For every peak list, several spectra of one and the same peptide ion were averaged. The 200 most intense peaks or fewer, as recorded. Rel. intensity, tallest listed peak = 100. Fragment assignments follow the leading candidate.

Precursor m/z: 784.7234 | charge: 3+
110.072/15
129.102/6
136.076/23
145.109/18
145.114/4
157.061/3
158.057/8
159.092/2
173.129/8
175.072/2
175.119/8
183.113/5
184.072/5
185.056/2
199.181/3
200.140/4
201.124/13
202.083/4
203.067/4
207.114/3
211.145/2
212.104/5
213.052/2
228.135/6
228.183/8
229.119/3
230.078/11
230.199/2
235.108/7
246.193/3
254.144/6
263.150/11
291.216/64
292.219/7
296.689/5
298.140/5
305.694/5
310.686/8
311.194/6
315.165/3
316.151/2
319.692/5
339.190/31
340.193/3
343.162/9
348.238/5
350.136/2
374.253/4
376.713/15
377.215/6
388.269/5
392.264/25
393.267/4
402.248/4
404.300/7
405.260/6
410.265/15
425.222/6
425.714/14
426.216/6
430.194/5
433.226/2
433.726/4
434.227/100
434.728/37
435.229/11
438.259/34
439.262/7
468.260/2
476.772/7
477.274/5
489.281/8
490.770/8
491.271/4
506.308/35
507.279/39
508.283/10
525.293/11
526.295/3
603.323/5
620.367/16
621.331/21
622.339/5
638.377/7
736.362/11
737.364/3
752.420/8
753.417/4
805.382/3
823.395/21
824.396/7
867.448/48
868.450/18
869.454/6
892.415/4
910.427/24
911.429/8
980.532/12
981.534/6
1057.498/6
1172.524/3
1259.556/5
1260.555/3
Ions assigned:
- 291.216: y1
- 392.264: y2
- 506.308: y3
- 621.331: y4
- 736.362: y5
- 823.395: y6
- 910.427: y7
- 1057.498: y8
- 1172.524: y9
- 1259.556: y10
- 339.190: b2
- 438.259: b3
- 525.293: b4
- 263.150: b4++
- 638.377: b5
- 319.692: b5++
- 752.420: b6
- 376.713: b6++
- 867.448: b7
- 434.227: b7++
- 980.532: b8
- 490.770: b8++
- 374.253: y2-H2O
- 489.281: y3-NH3
- 603.323: y4-H2O
- 805.382: y6-H2O
- 892.415: y7-H2O
- 507.279: b4-H2O
- 254.144: b4-H2O++
- 620.367: b5-H2O
- 310.686: b5-H2O++
- 425.222: b7-H2O++
- 425.714: b7-NH3++
- 311.194: a2
- 410.265: a3
- 157.061: int. SS-H2O
- 173.129: int. SI-CO
- 175.072: int. SS
- 183.113: int. SI-H2O
- 185.056: int. SD-H2O
- 200.140: int. IN-CO
- 201.124: int. SI
- 202.083: int. ND-CO
- 203.067: int. SD
- 207.114: int. FS-CO
- 228.135: int. IN
- 229.119: int. DI
- 230.078: int. ND
- 235.108: int. FS
- 298.140: int. LSD-H2O
- 315.165: int. SIN
- 316.151: int. LSD
- 343.162: int. IND
- 350.136: int. SDF
- 430.194: int. SIND
- 110.072: imm H
- 145.109: tag ion
- 292.219: y1 M+1
- 340.193: b2 M+1
- 377.215: b6++ M+1
- 393.267: y2 M+1
- 426.216: b7-NH3++ M+1
- 434.728: b7++ M+1
- 435.229: b7++ M+2
- 439.262: b3 M+1
- 491.271: b8++ M+1
- 508.283: b4-H2O M+1
- 526.295: b4 M+1
- 622.339: y4 M+1
- 737.364: y5 M+1
- 753.417: b6 M+1
- 824.396: y6 M+1
- 868.450: b7 M+1
- 869.454: b7 M+2
- 911.429: y7 M+1
- 981.534: b8 M+1
- 1260.555: y10 M+1
Proposed sequence: [iTRAQ4plex]-GHVSINDILSDFSSDDNTK[iTRAQ4plex]
Confidence in the match: high, 99%
Other candidates: none close
Modifications: an iTRAQ 4-plex tag on the N-terminus and an iTRAQ 4-plex tag on K19
Elemental formula: C94[13C]6H158N26[15N]2O37
Theoretical neutral mass: 2351.1485 Da
Matched intensity: 87%

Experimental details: Sample species: Plasmodium falciparum. The fragmentation method was HCD.